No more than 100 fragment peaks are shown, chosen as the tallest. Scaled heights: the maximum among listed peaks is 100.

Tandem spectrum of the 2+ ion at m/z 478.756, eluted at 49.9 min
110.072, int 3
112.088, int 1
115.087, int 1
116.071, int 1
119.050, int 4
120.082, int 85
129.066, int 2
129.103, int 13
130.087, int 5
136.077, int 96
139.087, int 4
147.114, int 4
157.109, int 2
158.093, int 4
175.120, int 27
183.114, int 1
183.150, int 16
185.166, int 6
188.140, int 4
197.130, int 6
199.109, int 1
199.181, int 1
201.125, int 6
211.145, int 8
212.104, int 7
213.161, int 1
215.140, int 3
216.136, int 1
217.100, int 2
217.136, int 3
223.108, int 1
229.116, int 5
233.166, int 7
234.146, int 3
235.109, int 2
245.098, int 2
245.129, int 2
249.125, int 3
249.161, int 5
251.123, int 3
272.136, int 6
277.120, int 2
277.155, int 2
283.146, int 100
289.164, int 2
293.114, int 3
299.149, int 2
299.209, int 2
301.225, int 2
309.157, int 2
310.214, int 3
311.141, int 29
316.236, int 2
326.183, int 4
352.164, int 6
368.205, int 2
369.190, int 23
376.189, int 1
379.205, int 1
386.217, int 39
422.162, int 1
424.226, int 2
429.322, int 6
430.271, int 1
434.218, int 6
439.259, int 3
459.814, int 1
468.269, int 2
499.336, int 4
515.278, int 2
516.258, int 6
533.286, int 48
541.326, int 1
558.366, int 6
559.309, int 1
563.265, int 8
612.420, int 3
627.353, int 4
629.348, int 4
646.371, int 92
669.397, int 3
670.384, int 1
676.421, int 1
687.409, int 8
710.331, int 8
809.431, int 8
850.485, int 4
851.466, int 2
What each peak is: 175.120 y1 +R, 289.164 y2 +N, 386.217 y3 +P, 533.286 y4 +F, 646.371 y5 +L, 809.431 y6 +Y, 311.141 b2 +FY, 424.226 b3 +L, 157.109 y1-18, 158.093 y1-17, 272.136 y2-17, 368.205 y3-18, 369.190 y3-17, 515.278 y4-18, 516.258 y4-17, 629.348 y5-17, 283.146 a2, 212.104 internal-PN, 217.136 internal-FP-28, 245.129 internal-FP, 249.161 internal-YL-28, 277.155 internal-YL, 112.088 imm R-17, 120.082 imm F, 136.077 imm Y
Top hit: FYLFPNR
Certainty: firm
Not ruled out: none in contention
Modified residues: none
Elemental formula: C48H65N11O10
Matched intensity: 72%
Backbone bonds with an ion: 6 of 6
Measured neutral mass: 955.497 Da
Stretches of unproven order: none

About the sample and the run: Taxonomy: Homo sapiens. Which fragmentation method? HCD.